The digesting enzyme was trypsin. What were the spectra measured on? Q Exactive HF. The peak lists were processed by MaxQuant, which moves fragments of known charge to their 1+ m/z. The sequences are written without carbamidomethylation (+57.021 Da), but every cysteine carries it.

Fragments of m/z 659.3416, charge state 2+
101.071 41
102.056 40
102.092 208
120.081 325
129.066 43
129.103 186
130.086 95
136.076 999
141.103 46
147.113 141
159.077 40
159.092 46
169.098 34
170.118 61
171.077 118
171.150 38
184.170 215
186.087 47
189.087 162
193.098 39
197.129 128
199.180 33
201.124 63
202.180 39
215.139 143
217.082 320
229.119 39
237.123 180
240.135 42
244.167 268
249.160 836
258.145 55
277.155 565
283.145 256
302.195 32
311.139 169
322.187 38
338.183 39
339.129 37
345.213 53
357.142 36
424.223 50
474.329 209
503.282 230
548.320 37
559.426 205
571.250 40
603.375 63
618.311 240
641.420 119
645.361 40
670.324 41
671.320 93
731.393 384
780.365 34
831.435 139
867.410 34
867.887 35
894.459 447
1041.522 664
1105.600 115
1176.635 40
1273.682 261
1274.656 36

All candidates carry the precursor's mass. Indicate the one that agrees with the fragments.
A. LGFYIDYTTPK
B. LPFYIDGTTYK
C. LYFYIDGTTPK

Which one? C, LYFYIDGTTPK. b and y ions matched in the spectrum: 3 for A, 1 for B and 10 for C.

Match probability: 99%
Fragment annotation:
120.081 immonium F
129.103 y1-H2O+
130.086 y1-NH3+
136.076 immonium Y
147.113 y1+
159.077 internal-GT
201.124 internal-ID-CO
229.119 internal-ID
244.167 y2+
249.160 a2+
277.155 b2+
283.145 internal-YF-CO
311.139 internal-YF
345.213 y3+
424.223 b3+
503.282 y5+
618.311 y6+
731.393 y7+
894.459 y8+
1041.522 y9+